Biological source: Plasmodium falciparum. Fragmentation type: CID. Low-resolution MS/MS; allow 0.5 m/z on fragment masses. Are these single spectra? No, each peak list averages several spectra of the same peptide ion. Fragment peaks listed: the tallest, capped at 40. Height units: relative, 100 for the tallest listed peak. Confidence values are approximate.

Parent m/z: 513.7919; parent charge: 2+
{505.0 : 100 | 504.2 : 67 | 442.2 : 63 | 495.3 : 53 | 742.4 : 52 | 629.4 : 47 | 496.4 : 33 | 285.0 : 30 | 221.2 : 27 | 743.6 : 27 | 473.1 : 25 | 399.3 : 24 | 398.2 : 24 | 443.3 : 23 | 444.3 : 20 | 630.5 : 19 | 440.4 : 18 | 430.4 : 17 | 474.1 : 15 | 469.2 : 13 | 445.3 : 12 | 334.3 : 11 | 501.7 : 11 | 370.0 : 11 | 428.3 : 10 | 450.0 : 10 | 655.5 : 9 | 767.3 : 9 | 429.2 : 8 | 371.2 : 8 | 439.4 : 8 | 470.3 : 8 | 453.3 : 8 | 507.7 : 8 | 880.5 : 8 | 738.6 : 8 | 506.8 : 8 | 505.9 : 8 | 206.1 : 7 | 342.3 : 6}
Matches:
1) M(ox)HIAQGLLK	0.99
Theoretical neutral mass: 1025.5692 Da
Intensity explained: 42%
Bond coverage: 7 of 8
Peak identities:
505.0	precursor-H2O^2
742.4	y7
629.4	y6
285.0	b2
743.6	y7 iso1
398.2	b3
630.5	y6 iso1
440.4	y8^2
430.4	y4
469.2	b4
767.3	b7
880.5	b8